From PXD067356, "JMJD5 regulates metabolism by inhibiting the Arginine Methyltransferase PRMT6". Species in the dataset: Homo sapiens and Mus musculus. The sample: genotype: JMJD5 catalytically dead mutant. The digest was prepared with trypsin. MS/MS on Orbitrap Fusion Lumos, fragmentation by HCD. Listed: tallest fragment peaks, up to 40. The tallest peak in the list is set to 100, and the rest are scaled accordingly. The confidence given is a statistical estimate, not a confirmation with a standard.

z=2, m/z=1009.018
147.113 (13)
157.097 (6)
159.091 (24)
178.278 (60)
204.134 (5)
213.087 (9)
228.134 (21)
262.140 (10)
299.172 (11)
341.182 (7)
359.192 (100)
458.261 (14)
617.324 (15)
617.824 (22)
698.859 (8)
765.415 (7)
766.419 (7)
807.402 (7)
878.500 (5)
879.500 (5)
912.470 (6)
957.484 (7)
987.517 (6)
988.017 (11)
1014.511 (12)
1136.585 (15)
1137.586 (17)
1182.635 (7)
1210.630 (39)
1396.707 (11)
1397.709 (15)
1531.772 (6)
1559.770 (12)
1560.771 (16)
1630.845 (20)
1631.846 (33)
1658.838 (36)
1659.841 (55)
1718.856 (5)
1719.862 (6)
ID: [Carbamyl]-LAAPGRSNFGPVWYVPDK [more likely than not]
Precursor neutral mass: 2016.021 Da
Assignments:
y1	147.113
y2	262.140
y3	359.192
y4	458.261
y6	807.402
y15	1718.856
b1	157.097
b2	228.134
b3	299.172
b9	957.484
b10	1014.511
b12	1210.630
b13	1396.707
b13^2	698.859
b14	1559.770
b15	1658.838
y3-H2O	341.182
a12	1182.635
a14	1531.772
a15	1630.845
internal-PD	213.087
immonium W	159.091
b13 13C	1397.709
b14 13C	1560.771
a15 13C	1631.846
b15 13C	1659.841
y15 13C	1719.862